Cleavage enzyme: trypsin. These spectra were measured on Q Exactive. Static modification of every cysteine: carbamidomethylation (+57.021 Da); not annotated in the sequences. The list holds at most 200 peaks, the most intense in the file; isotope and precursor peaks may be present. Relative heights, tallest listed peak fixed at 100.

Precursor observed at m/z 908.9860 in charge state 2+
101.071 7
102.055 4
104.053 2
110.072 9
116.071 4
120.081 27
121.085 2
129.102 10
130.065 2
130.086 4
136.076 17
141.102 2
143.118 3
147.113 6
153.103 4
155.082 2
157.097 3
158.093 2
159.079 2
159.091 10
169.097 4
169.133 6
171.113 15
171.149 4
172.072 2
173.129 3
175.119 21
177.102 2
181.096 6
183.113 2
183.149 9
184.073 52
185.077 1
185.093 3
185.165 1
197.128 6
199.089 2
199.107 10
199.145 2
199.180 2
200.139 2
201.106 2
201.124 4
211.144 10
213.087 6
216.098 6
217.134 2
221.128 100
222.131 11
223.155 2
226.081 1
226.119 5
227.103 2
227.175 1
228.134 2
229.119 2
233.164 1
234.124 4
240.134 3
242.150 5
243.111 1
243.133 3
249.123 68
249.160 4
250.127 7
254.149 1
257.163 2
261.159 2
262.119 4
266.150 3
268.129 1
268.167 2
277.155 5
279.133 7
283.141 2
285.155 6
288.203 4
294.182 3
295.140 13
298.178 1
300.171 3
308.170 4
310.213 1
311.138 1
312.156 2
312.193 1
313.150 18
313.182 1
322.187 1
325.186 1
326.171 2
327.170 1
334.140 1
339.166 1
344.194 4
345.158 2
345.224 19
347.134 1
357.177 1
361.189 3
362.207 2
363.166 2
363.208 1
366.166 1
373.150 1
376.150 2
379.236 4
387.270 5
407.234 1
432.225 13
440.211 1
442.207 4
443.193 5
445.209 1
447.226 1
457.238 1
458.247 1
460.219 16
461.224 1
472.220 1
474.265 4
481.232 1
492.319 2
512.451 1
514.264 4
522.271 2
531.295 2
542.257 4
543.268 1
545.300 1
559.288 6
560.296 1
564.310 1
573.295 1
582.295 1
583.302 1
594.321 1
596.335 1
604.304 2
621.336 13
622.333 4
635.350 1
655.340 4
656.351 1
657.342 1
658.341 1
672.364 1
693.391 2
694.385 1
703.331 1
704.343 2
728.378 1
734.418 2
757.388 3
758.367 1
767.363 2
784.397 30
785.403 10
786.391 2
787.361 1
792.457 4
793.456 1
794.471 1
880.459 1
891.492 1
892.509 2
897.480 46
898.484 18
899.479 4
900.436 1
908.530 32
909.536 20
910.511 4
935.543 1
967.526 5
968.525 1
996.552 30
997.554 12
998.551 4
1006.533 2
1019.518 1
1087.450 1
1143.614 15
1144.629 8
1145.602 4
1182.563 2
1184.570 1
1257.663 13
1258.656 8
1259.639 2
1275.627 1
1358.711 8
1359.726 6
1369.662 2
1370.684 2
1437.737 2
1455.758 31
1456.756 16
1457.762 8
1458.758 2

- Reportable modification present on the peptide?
  No reportable modification.

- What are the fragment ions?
  Imm-E: 102.055
Imm-F: 120.081
Imm-F isotope: 121.085
Imm-Y: 136.076
int(GI-28): 143.118
y1-17: 158.093
int(GI): 171.113
y1: 175.119
int(PT-18): 181.096
int(LP-28): 183.149
int(PT): 199.107
int(LP): 211.144
int(TN): 216.098
a2: 221.128
a2 isotope: 222.131
int(FL-28): 233.164
int(NF-28): 234.124
b2: 249.123
int(LY-28): 249.160
b2 isotope: 250.127
int(FL): 261.159
int(NF): 262.119
int(LY): 277.155
y2: 288.203
int(LPT-18): 294.182
int(PTN-18): 295.140
int(YF): 311.138
int(LPT): 312.193
int(PTN): 313.150
int(FEG): 334.140
b3-18: 344.194
int(TNF-18): 345.158
y3: 345.224
int(NFV): 361.189
b3: 362.207
int(TNF): 363.166
int(FEGI): 447.226
y4-17: 457.238
int(PTNF): 460.219
int(PTNF) isotope: 461.224
y4: 474.265
int(PTNFV): 559.288
int(PTNFV) isotope: 560.296
y5-17: 604.304
y5: 621.336
y12(2+): 728.378
y6-17: 767.363
y6: 784.397
y6 isotope: 785.403
y7-17: 880.459
y7: 897.480
y7 isotope: 898.484
y8: 996.552
y8 isotope: 997.554
y8 2nd isotope: 998.551
y9: 1143.614
y10: 1257.663
y10 isotope: 1258.656
y11: 1358.711
y11 isotope: 1359.726
y12-18: 1437.737
y12: 1455.758
y12 isotope: 1456.756
y12 2nd isotope: 1457.762
y12 3rd isotope: 1458.758

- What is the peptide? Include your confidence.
  * TFLPTNFVLYFEGIR (0.99)

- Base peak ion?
  The peak at m/z 221.128 belongs to a2, i.e. the first 2 residues (TF), charge 1+, minus CO.

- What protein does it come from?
  Uncharacterized protein (NCU00072, Q7RX78), residues 226 to 240.